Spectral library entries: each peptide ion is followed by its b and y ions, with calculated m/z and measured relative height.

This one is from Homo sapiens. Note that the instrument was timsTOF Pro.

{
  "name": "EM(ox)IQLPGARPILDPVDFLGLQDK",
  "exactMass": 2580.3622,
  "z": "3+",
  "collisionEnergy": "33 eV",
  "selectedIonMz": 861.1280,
  "msms": {"277.085": [0.472, "b2"],"390.169": [0.890, "b3"],"390.198": [0.406, "y3"],"517.779": [0.604, "y9^2"],"518.228": [1.000, "b4"],"560.304": [0.412, "y5"],"566.306": [0.632, "y10^2"],"623.819": [0.428, "y11^2"],"631.312": [0.549, "b5"],"673.388": [0.533, "y6"],"680.361": [0.517, "y12^2"],"725.890": [0.561, "b13^2"],"728.365": [0.500, "b6"],"785.386": [0.275, "b7"],"785.430": [0.253, "y14^2"],"820.456": [0.797, "y7"],"856.423": [0.450, "b8"],"881.464": [0.461, "b16^2"],"898.999": [0.401, "y16^2"],"927.510": [0.681, "y17^2"],"935.483": [0.209, "y8"],"954.998": [0.588, "b17^2"],"976.036": [0.571, "y18^2"],"1032.578": [0.549, "y19^2"],"1034.552": [0.379, "y9"],"1096.593": [0.467, "b20^2"],"1096.607": [0.566, "y20^2"],"1131.604": [0.247, "y10"],"1153.149": [0.505, "y21^2"],"1569.852": [0.192, "y14"]}
}

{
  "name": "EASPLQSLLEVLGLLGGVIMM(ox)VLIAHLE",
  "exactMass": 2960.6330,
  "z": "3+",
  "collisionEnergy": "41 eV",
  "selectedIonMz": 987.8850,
  "msms": {"398.203": [0.464, "y3"],"469.241": [0.526, "y4"],"498.256": [0.224, "b5"],"582.325": [0.438, "y5"],"671.367": [0.662, "y12^2"],"695.409": [0.292, "y6"],"713.346": [0.411, "b7"],"826.430": [0.646, "b8"],"939.515": [0.537, "b9"],"941.512": [0.318, "y8"],"1012.070": [0.792, "y19^2"],"1072.553": [1.000, "y9"],"1167.626": [0.115, "b11"],"1185.637": [0.062, "y10"],"1398.748": [0.182, "y13"]}
}

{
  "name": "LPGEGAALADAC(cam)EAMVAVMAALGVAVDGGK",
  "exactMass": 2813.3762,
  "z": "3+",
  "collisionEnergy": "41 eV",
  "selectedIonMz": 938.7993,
  "msms": {"454.230": [0.675, "b5"],"475.251": [0.649, "y5"],"546.288": [0.684, "y6"],"594.326": [0.833, "y13^2"],"645.357": [0.666, "y7"],"702.378": [1.000, "y8"],"709.388": [0.561, "b8"],"780.418": [0.903, "y17^2"],"815.462": [0.693, "y9"],"886.499": [0.263, "y10"],"957.536": [0.377, "y11"],"1357.751": [0.430, "y15"]}
}